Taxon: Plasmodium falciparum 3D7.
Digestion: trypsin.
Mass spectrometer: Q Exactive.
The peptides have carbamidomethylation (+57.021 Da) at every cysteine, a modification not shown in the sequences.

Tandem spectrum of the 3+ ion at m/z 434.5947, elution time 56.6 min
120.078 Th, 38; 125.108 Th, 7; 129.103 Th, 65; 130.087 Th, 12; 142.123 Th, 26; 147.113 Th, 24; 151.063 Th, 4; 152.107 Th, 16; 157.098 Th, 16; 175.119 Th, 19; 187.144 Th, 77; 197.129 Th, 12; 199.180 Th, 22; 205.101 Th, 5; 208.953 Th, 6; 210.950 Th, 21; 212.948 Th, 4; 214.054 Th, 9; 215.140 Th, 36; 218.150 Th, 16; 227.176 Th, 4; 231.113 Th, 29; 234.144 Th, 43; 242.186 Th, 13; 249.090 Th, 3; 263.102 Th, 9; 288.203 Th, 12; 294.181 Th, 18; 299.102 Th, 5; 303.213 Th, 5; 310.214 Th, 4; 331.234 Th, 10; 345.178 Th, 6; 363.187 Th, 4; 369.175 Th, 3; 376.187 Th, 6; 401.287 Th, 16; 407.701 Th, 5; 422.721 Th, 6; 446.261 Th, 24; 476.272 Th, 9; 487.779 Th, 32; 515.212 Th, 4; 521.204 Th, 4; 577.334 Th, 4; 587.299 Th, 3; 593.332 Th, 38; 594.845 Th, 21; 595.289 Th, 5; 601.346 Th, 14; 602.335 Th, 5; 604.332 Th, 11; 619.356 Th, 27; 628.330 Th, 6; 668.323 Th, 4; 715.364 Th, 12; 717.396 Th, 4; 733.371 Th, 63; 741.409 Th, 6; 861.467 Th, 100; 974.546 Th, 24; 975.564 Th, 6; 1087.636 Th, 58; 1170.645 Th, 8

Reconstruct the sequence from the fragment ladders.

The precursor sits at m/z 434.5947 with charge 3+, so the neutral mass is 1300.762 Da.

Series: y; read from: C-terminus; start: water plus a proton (19.018):
y1 147.113: +128.095 = K
y2 234.144: +87.031 = S
y3 363.187: +129.043 = E
y4 476.272: +113.085 = L/I
y5 604.332: +128.060 = Q
y6 733.371: +129.039 = E
y7 861.467: +128.096 = K
y8 974.546: +113.079 = L/I
y9 1087.636: +113.090 = L/I
Remainder from the last y ion to MH+: 214.13 = tentatively L/I + T, order unknown

Sequence with mass gaps: <gap 214.13>LLKEQLESK. I and L are not distinguished.

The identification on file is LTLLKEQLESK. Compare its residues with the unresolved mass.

LT accounts for the 214.13 gap (calc. 214.132).
Its calculated mass is 1300.760 Da, and the precursor gives 1300.762.

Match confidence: very high
Peak assignments: 129.103 = y1-H2O+, 130.087 = y1-NH3+, 147.113 = y1+, 187.144 = a2+, 197.129 = b2-H2O+, 199.180 = int LL-CO, 215.140 = b2+, 227.176 = int LL, 234.144 = y2+, 242.186 = int LK, 310.214 = b3-H2O+, 345.178 = y3-H2O+, 363.187 = y3+, 422.721 = y7-NH3++, 476.272 = y4+, 487.779 = y8++, 587.299 = y5-NH3+, 594.845 = y10++, 604.332 = y5+, 715.364 = y6-H2O+, 733.371 = y6+, 861.467 = y7+, 974.546 = y8+, 1087.636 = y9+